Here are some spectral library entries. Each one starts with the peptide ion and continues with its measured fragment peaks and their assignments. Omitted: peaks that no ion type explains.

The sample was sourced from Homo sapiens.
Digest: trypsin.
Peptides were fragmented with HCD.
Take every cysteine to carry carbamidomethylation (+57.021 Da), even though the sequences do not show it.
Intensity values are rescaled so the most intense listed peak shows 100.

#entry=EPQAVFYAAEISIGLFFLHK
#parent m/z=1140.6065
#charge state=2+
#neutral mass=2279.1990
mz intensity assignment
110.072 4 H immonium
200.103 5 int QA
226.118 14 int PQ
266.160 4 y(2)-H2O
284.171 12 y(2)
297.154 11 int PQA
337.150 90 b(3)-H2O
396.223 12 int PQAV
408.187 100 b(4)-H2O
426.195 17 b(4)
497.272 10 a(5)
507.256 73 b(5)-H2O
525.267 28 b(5)
544.322 14 y(4)
654.324 33 b(6)-H2O
672.336 14 b(6)
691.392 16 y(5)
835.397 12 b(7)
861.493 29 y(7)
906.437 9 b(8)
974.587 9 y(8)
977.461 10 b(9)
1061.610 34 y(9)
1131.590 4 p-H2O²⁺
1132.097 13 p-NH3²⁺
1174.694 16 y(10)
1303.735 23 y(11)
1374.780 40 y(12)
1428.788 4 y(13)-NH3
1445.812 35 y(13)
1608.878 30 y(14)
1755.946 45 y(15)
1855.010 9 y(16)
//
Reliability: high

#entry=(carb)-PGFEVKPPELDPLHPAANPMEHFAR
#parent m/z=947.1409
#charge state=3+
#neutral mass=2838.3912
mz intensity assignment
110.072 44 H immonium
198.088 12 b(2)
317.161 12 a(3)
345.156 33 b(3)
348.204 12 int PLH
474.199 53 b(4)
552.268 19 int PPELD
573.269 20 b(5)
620.799 16 y(11)²⁺
689.329 17 y(12)²⁺
794.398 55 y(14)²⁺
800.415 18 b(14)²⁺
887.421 11 y(7)
1001.464 9 y(8)
1070.028 100 y(19)²⁺
1072.502 4 y(9)
1134.080 13 y(20)²⁺
1143.540 8 y(10)
1183.610 10 y(21)²⁺
1240.592 98 y(11)
1252.625 26 b(11)
1462.762 14 b(13)
1587.788 9 y(14)
//
Reliability: high

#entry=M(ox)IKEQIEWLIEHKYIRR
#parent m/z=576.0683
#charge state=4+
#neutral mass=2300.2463
mz intensity assignment
159.091 29 W immonium
175.118 15 y(1)
233.131 9 a(2)
409.913 6 y(9)³⁺
436.764 18 y(6)²⁺
471.941 8 y(10)³⁺
500.250 6 b(4)-H2O
501.285 23 y(7)²⁺
557.826 68 y(8)²⁺
560.068 10 p-CH4SO⁴⁺
614.368 62 y(9)²⁺
646.320 34 b(5)
707.407 100 y(10)²⁺
759.404 11 b(6)
762.923 17 y(11)-H2O²⁺
771.927 38 y(11)²⁺
828.470 8 y(12)²⁺
888.444 20 b(7)
//
Reliability: high

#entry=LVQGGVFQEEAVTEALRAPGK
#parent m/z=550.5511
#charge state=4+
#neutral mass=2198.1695
mz intensity assignment
101.072 19 Q immonium
102.055 18 E immonium
120.081 100 F immonium
129.102 12 y(1)-H2O
147.113 18 y(1)
157.098 10 int GV
185.165 46 a(2)
213.160 20 b(2)
231.098 11 int TE
276.134 17 int FQ
301.187 18 y(3)
421.251 10 y(8)²⁺
455.263 11 b(5)
471.773 47 y(9)²⁺
521.307 30 y(10)²⁺
528.331 10 y(5)
554.331 28 b(6)
556.827 38 y(11)²⁺
612.343 10 y(12)-H2O²⁺
621.346 20 y(12)²⁺
685.868 29 y(13)²⁺
712.446 23 y(7)
741.384 18 y(14)-NH3²⁺
942.539 40 y(9)
//
Reliability: high

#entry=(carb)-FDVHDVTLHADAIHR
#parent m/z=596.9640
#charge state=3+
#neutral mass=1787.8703
mz intensity assignment
110.072 100 H immonium
120.081 21 F immonium
163.087 12 a(1)
175.119 21 y(1)
181.108 5 int HA-CO
187.108 5 int DV-CO
191.082 12 b(1)
209.103 3 int HA
215.103 4 int DV
237.134 3 int VH
253.093 10 int HD
306.107 8 b(2)
312.178 4 y(2)
352.161 8 int DVH
410.214 10 y(7)²⁺
496.299 17 y(4)
611.326 9 y(5)
657.261 3 b(5)
682.364 22 y(6)
819.421 10 y(7)
839.368 3 b(7)-H2O
//
Reliability: high